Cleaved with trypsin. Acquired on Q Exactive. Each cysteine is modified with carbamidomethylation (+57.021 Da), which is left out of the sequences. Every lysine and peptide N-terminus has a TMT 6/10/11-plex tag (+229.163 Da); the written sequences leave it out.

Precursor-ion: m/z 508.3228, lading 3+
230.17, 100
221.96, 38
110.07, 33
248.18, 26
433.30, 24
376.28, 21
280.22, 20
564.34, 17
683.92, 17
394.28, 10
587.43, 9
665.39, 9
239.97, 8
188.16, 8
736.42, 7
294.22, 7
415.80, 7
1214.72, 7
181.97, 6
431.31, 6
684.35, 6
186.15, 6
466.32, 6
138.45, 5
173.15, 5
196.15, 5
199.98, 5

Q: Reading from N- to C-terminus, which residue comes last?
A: That is lysine (K).

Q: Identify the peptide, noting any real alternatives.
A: KVTATMGK (99%)

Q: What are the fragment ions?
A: 230.17 is intact tag; 294.22 is b1++; 376.28 is y1; 394.28 is b3++; 433.30 is y2; 564.34 is y3; 587.43 is b1; 665.39 is y4; 736.42 is y5